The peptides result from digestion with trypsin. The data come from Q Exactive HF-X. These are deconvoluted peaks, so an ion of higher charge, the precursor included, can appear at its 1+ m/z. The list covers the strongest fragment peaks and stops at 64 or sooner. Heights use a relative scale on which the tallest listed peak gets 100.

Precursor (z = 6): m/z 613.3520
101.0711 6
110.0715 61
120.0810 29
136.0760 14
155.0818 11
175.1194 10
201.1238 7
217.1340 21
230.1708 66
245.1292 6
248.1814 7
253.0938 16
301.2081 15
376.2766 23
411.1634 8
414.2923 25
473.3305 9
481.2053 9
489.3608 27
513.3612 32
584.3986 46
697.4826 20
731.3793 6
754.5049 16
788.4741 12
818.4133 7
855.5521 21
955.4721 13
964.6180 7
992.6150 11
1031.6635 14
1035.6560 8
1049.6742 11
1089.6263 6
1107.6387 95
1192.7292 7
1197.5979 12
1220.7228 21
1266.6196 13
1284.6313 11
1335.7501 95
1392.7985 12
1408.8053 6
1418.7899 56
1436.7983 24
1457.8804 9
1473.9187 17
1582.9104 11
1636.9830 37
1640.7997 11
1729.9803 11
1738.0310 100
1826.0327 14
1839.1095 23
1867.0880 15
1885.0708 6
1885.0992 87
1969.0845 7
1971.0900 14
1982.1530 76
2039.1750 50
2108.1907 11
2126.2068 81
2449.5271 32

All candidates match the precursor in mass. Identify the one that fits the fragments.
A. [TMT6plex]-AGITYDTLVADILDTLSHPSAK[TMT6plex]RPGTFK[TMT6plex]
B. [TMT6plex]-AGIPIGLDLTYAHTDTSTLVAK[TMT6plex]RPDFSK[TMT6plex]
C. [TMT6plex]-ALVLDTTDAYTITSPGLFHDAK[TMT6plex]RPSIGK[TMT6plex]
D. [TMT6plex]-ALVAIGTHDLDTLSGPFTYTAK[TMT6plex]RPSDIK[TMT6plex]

Candidate D. The matched b and y ions number 2 for A, 2 for B, 4 for C and 22 for D.

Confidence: 0.99
Marked peaks: 110.07 imm(H), 120.08 imm(F), 136.08 imm(Y), 155.08 int GP, 201.12 int LS, 217.13 int PF-CO, 230.17 tag ion, 245.13 int PF, 253.09 int HD, 301.21 b1+, 376.28 y1+, 411.16 int GTHD, 414.29 b2+, 481.21 int HDLD, 489.36 y2+, 513.36 b3+, 584.40 b4+, 697.48 b5+, 754.50 b6+, 788.47 y5+, 855.55 b7+, 964.62 a8+, 992.62 b8+, 1089.63 b9-H2O+, 1107.64 b9+, 1192.73 a10+, 1220.72 b10+, 1335.75 b11+, 1408.81 a12+, 1418.79 b12-H2O+, 1436.80 b12+, 1473.92 y9+, 1636.98 y10+, 1738.03 y11+, 1867.09 y12-H2O+, 1885.10 y12+, 1982.15 y13+, 2039.18 y14+, 2108.19 y15-H2O+, 2126.21 y15+